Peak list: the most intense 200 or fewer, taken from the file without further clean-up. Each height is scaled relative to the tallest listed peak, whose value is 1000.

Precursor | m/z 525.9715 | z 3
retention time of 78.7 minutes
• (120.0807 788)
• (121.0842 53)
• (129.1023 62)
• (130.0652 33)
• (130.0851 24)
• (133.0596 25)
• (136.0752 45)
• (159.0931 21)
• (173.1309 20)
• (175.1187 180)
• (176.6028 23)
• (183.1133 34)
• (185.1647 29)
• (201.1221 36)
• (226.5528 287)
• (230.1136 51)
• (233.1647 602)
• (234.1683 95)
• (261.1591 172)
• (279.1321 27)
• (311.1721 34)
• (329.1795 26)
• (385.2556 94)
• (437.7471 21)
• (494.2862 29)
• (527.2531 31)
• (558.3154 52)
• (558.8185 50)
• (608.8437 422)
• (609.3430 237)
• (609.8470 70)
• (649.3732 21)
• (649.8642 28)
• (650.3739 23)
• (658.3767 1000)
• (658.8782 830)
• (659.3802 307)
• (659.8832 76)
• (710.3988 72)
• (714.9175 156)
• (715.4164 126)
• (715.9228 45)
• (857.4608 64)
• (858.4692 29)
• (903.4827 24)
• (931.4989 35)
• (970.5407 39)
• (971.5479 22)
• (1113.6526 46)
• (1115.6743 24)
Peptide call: FIVTQLFGREPIR [0.99]
Modifications: none
Calculated mass: 1574.8933 Da
Precursor error: -0.4 ppm
Intensity explained: 88%
Backbone bonds with an ion: 8 of 12
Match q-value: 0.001
From protein: Maltose/maltodextrin transport system permease protein (CBS1_02380, A0ABX5QQJ9)
Residues: 399-411
Species: Fervidobacterium changbaicum
Precursor neutral mass: 1574.893 Da
Ion assignments:
175.1187,y1
385.2556,y3
437.7471,y7 2+
494.2862,y8 2+
558.3154,y9 2+
608.8437,y10 2+
658.3767,y11 2+
714.9175,y12 2+
261.1591,b2
710.3988,y6-NH3
857.4608,y7-NH3
970.5407,y8-NH3
649.3732,y11-H2O 2+
649.8642,y11-NH3 2+
233.1647,a2
183.1133,internal VT-H2O
201.1221,internal VT
230.1136,internal TQ
311.1721,internal VTQ-H2O
329.1795,internal VTQ
120.0807,F immonium
121.0842,F immonium 13C
234.1683,a2 13C
558.8185,y9 2+ 13C
609.3430,y10 2+ 13C
609.8470,y10 2+ 13C2
658.8782,y11 2+ 13C
659.3802,y11 2+ 13C2
659.8832,y11 2+ 13C3
715.4164,y12 2+ 13C
715.9228,y12 2+ 13C2
858.4692,y7-NH3 13C
971.5479,y8-NH3 13C

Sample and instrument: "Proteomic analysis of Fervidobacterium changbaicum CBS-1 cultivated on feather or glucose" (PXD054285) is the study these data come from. organism=Fervidobacterium changbaicum. Conditions of this sample: strain: CBS-1; genome: CP026721. Protease used: trypsin. Instrument used: Orbitrap Exploris 480.